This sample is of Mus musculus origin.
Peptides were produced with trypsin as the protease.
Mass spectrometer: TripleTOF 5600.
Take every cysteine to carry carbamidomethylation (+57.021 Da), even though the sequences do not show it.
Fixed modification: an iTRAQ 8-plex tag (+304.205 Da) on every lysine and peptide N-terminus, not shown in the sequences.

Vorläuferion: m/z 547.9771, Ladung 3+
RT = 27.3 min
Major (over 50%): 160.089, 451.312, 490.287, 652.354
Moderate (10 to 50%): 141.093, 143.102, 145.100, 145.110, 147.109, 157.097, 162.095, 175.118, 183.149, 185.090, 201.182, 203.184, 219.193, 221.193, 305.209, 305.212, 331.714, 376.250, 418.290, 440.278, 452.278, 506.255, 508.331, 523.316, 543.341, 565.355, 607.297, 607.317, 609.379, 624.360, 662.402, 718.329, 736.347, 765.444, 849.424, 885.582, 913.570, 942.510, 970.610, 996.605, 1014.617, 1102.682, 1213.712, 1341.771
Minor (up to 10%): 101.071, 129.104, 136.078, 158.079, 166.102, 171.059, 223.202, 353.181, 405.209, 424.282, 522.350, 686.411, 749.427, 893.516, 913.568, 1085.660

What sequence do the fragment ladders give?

A neutral mass of 1640.909 Da follows from the precursor at m/z 547.9771 with charge 3+.

y fragments, read from the C-terminus, starting with one water and one proton (19.018):
y1 451.312: +432.294 = K(+304.21)
y2 565.355: +114.043 = N
y3 662.402: +97.047 = P
y4 749.427: +87.025 = S
Subtracting the last y ion from MH+: 892.49 = residues left unassigned

The b series is read from the N-terminus and starts from a proton (1.007):
b1 452.278: +451.271 = F with the terminal +304.21
b2 523.316: +71.038 = A
b3 652.354: +129.038 = E
b4 765.444: +113.090 = L/I
b5 893.516: +128.072 = Q

The spectrum is assigned to FAELQSPNK, calculated mass 1640.935 Da. These steps cannot tell L from I.

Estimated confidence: very likely
Annotated peaks: y1 at 451.312, y2 at 565.355, y3 at 662.402, y3²⁺ at 331.714, y4 at 749.427, b1 at 452.278, b2 at 523.316, b3 at 652.354, b4 at 765.444, b5 at 893.516, a1 at 424.282, a3 at 624.360, immonium Q at 101.071, intact tag at 305.209